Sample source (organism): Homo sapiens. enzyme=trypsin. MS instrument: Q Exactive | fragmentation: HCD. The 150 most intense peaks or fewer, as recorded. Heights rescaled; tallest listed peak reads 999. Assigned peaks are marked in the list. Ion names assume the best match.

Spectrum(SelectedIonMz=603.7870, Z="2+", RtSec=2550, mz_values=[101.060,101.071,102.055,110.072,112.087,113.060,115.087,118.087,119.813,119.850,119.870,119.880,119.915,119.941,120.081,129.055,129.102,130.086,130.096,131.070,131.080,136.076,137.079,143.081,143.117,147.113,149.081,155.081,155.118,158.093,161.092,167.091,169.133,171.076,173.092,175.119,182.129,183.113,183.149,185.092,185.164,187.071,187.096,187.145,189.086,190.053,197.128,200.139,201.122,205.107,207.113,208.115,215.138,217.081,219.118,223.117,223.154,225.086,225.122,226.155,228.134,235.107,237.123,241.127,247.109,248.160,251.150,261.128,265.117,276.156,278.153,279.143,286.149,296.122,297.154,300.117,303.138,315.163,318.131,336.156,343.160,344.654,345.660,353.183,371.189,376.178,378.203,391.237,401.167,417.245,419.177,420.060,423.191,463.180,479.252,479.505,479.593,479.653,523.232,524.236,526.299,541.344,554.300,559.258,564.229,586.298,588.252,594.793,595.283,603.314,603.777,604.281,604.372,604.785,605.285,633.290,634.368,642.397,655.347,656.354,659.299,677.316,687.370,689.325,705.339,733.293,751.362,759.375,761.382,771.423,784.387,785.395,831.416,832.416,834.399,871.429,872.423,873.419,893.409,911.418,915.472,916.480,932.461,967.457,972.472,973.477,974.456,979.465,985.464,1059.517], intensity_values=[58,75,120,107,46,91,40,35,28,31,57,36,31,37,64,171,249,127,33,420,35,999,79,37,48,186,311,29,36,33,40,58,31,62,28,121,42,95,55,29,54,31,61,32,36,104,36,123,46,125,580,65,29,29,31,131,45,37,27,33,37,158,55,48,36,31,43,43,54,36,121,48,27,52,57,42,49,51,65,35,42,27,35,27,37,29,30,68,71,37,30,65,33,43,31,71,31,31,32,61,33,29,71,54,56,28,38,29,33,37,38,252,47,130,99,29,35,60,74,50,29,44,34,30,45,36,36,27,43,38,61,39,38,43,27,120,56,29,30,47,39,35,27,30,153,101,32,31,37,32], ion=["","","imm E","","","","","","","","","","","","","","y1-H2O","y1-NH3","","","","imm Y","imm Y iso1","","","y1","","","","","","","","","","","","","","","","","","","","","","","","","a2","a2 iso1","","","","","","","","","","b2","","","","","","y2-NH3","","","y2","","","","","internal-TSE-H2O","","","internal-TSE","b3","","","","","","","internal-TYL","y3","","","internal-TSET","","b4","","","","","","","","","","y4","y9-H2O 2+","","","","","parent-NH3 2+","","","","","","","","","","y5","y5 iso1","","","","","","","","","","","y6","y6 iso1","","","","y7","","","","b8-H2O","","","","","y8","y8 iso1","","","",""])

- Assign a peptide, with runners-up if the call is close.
  1. AYTSETYLMK (prob. 0.99)

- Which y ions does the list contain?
  y1, y2, y3, y4, y5, y6, y7 and y8.

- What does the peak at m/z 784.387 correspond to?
  The signal at m/z 784.387 is annotated y6: the last 6 residues (ETYLMK), charge 1+.

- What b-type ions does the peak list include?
  b2, b3 and b4.

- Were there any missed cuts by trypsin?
  Missed cleavages: none.